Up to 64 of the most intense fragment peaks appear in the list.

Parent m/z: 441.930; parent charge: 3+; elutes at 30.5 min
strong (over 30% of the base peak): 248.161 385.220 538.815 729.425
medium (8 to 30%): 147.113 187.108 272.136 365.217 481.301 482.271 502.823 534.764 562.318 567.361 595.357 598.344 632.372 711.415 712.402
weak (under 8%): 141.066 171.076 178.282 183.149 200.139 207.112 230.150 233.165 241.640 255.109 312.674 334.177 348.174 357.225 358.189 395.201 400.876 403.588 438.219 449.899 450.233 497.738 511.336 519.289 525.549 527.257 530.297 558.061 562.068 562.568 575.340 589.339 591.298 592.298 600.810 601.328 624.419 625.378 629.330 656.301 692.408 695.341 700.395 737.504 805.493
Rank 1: DRLPLPLRDTK
Confidence in the match: near certain, 99%
PTMs: none
Bond coverage: 10 of 10
Protein match: AF4/FMR2 family member 1 (AFF1, P51825)
Protein positions: 737-747
Species: Homo sapiens
Neutral mass: 1322.768 Da
Fragment assignments:
- y1, 147.113
- y2-H2O, 230.150
- b4^2, 241.640
- y2, 248.161
- b2-NH3, 255.109
- b2, 272.136
- a3, 357.225
- y6^2, 365.217
- b3, 385.220
- y10^3, 403.588
- b8^2, 481.301
- b4, 482.271
- y4, 519.289
- b9-NH3^2, 530.297
- b9^2, 538.815
- a5, 567.361
- b10^2, 589.339
- b5, 595.357
- y5, 632.372
- b6, 692.408
- y6-H2O, 711.415
- y6-NH3, 712.402
- y6, 729.425
- b7, 805.493

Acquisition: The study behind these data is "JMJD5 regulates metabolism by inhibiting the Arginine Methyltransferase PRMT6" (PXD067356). Species listed for the study: Homo sapiens and Mus musculus. The sample: genotype: JMJD5 catalytically dead mutant. Proteins were cut into peptides with trypsin. Instrument: Orbitrap Fusion Lumos; fragmentation: HCD.